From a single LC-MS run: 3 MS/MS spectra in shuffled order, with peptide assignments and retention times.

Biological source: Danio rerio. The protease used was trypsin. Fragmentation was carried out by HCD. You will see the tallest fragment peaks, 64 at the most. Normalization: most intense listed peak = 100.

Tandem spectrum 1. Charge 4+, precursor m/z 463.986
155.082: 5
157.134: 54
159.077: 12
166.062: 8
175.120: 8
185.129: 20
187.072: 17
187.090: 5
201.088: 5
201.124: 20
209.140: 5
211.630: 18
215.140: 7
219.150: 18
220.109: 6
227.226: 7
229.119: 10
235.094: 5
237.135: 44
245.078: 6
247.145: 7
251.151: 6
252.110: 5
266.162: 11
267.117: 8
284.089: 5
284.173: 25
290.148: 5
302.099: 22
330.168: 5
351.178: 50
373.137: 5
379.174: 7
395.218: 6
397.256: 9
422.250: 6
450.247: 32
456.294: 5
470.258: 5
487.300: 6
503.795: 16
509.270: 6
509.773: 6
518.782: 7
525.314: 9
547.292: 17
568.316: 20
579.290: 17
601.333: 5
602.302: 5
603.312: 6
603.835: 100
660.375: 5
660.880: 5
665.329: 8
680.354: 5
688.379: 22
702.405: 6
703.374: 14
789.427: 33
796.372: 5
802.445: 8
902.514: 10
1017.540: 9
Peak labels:
a2 209.140
b2 237.135
y2-H2O 266.162
GED-H2O internal 284.089
y2 284.173
b5^2 290.148
GED internal 302.099
DLT internal 330.168
b3 351.178
AGED internal 373.137
y6^2 395.218
y3 397.256
a4 422.250
b4 450.247
y8^2 509.270
y8^2 M+1 509.773
y4 525.314
b5 579.290
y10^2 602.302
y5 688.379
y6 789.427
y7 902.514
y8 1017.540
Candidate peptides:
1) VHNVEAGEDLTYQIHK 99%
tR = 43.2 min

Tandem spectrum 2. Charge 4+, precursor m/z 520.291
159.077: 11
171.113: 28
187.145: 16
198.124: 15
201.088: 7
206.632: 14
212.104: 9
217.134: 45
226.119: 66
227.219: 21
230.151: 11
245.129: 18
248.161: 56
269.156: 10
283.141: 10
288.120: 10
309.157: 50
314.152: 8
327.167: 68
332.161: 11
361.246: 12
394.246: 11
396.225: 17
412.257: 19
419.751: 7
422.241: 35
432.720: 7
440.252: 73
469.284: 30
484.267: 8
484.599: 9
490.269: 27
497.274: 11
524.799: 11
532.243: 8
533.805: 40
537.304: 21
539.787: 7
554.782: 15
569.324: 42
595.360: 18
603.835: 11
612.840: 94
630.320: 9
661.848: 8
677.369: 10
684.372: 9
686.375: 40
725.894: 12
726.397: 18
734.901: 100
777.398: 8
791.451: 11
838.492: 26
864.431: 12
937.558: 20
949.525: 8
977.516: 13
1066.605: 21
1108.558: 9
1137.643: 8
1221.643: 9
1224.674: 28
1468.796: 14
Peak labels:
SA internal 159.077
b2 171.113
PQ-CO internal 198.124
AE internal 201.088
PF-CO internal 217.134
PQ internal 226.119
y2-H2O 230.151
PF internal 245.129
y2 248.161
SAE internal 288.120
PQT-H2O internal 309.157
PFS-H2O internal 314.152
PQT internal 327.167
PFS internal 332.161
y3 361.246
b4 396.225
y7^2 419.751
LPQT internal 440.252
y8^2 469.284
y13^3 490.269
b5 497.274
y9-H2O^2 524.799
PFSAE internal 532.243
y9^2 533.805
PQTIP internal 537.304
y10^2 569.324
y5 595.360
y11-H2O^2 603.835
y11^2 612.840
y12-H2O^2 677.369
PQTIPF internal 684.372
y12^2 686.375
y13-H2O^2 725.894
y13-H2O^2 M+1 726.397
y13^2 734.901
y14^2 791.451
y7 838.492
y8 937.558
y9 1066.605
y10 1137.643
y11 1224.674
y13 1468.796
Candidate peptides:
1) GLPQTIPFSAEVSRPHITK 99%
tR = 65.4 min

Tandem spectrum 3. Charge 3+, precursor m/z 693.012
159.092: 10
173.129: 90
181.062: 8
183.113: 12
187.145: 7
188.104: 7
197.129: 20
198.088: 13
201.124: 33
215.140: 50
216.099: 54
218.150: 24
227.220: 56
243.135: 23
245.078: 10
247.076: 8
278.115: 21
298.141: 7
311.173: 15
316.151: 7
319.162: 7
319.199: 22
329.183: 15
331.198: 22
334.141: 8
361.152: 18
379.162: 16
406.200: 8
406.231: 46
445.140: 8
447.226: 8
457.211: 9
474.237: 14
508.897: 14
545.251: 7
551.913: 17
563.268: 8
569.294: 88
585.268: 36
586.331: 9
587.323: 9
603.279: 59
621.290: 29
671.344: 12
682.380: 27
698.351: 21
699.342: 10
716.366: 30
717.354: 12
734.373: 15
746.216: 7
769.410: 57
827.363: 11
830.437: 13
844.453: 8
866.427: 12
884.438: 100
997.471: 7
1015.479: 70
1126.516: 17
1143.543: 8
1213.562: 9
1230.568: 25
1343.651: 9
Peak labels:
NT-CO internal 188.104
NT-H2O internal 198.088
y2-NH3 201.124
a2 215.140
NT internal 216.099
y2 218.150
b2 243.135
MD internal 247.076
YN internal 278.115
DSI-H2O internal 298.141
NTI-H2O internal 311.173
DSI internal 316.151
y3 319.199
NTI internal 329.183
YNT-H2O internal 361.152
YNT internal 379.162
b3 406.200
y4 406.231
y10-H2O^2 563.268
y5 569.294
b5-H2O 603.279
b5 621.290
y6 682.380
b6-H2O 716.366
b6-NH3 717.354
b6 734.373
y7 769.410
b7-NH3 830.437
y8-H2O 866.427
y8 884.438
y9-H2O 997.471
y9 1015.479
y10-NH3 1126.516
y10 1143.543
y11 1230.568
y12 1343.651
Candidate peptides:
1) ELYNTILSQMDSIYSTAK 99%
tR = 118.5 min